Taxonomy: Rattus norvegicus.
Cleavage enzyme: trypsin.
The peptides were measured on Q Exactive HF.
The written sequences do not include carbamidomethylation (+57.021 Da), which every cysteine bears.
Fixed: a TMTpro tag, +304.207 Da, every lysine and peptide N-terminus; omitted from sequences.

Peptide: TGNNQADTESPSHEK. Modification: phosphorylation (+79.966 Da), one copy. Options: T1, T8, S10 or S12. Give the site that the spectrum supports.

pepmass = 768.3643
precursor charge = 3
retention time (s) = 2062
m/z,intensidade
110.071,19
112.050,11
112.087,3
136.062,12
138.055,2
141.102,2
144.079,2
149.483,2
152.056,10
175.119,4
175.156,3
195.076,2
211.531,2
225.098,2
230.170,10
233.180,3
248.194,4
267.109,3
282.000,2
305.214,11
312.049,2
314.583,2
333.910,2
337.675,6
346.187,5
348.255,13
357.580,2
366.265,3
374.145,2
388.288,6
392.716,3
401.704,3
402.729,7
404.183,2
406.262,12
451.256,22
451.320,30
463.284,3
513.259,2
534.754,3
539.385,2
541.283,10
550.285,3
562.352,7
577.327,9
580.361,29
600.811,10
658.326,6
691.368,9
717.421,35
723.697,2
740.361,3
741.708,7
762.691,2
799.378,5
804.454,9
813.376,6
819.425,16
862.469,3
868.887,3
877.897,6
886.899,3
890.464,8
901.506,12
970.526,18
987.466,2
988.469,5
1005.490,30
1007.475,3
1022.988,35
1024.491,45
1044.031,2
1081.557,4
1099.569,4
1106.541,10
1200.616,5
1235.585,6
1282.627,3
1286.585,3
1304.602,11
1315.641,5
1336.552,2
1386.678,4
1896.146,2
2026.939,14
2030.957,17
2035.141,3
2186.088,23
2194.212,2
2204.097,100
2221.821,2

The signal assigned to y_6++ at 534.754, b_8 at 1106.541 and b_9 at 1235.585 is compatible with S10 and not with T8. Compatible with y_5++ at 451.256, y_4 at 804.454 and y_5 at 901.506: S10. Not compatible: S12. The fragment evidence, b_1 at 406.262, b_5 at 819.425 and b_7 at 1005.490, agrees with S10 but not with T1. The peptide is TGNNQADTES(ph)PSHEK, with the modification on S10.

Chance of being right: 99%
Ions assigned:
- 110.071: immonium H
- 225.098: int(SH)
- 267.109: int(HE)
- 305.214: intact tag
- 402.729: y_4++
- 406.262: b_1
- 451.256: y_5++
- 451.320: y_1
- 463.284: b_2
- 534.754: y_6++
- 550.285: y_7-H3PO4++
- 562.352: y_2-H2O
- 577.327: b_3
- 580.361: y_2
- 600.811: y_8-H3PO4++
- 658.326: y_9-H3PO4++
- 691.368: b_4
- 717.421: y_3
- 762.691: prec-NH3+++
- 804.454: y_4
- 813.376: b_13-H3PO4++
- 819.425: b_5
- 862.469: a_6
- 877.897: b_14-H3PO4++
- 890.464: b_6
- 901.506: y_5
- 970.526: y_6-H3PO4
- 988.469: b_7-NH3
- 1005.490: b_7
- 1099.569: y_7-H3PO4
- 1106.541: b_8
- 1200.616: y_8-H3PO4
- 1235.585: b_9
- 1304.602: b_10-H3PO4
- 1315.641: y_9-H3PO4
- 1386.678: y_10-H3PO4